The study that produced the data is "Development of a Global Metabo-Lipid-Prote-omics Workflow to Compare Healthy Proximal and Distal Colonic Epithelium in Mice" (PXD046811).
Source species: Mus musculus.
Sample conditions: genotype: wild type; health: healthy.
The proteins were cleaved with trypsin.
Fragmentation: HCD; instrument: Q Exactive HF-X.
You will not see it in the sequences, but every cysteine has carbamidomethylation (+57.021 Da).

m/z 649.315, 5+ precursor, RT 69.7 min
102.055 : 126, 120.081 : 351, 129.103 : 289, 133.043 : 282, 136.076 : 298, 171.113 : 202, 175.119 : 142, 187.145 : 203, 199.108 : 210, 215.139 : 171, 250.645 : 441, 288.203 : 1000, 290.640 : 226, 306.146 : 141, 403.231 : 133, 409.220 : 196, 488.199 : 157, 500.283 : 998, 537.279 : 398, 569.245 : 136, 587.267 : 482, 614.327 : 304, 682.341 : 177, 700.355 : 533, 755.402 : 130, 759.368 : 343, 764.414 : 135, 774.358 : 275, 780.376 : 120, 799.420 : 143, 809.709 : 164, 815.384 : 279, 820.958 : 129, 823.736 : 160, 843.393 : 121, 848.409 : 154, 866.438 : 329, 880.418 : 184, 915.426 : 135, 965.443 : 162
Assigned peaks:
102.055 → imm(E)
120.081 → imm(F)
133.043 → imm(C(cam))
136.076 → imm(Y)
171.113 → a2
175.119 → y1
199.108 → b2
250.645 → y4^2
288.203 → y2
403.231 → y3
488.199 → b5
500.283 → y4
587.267 → b6
614.327 → y5
682.341 → b7-18
700.355 → b7
774.358 → y6
799.420 → b8
815.384 → y21^3
823.736 → b23^3
848.409 → y22^3
Ranking:
  TPSSDVLVFDYTKHPAKPDPSGECNPDLR (90%)
Modified residues: only the fixed ones; Molecular formula: C141H216N38O48S; Matched intensity: 65%; Cleavages seen: 11 of 28; Order taken from the database: T1-P2, S3-D5, F9-E23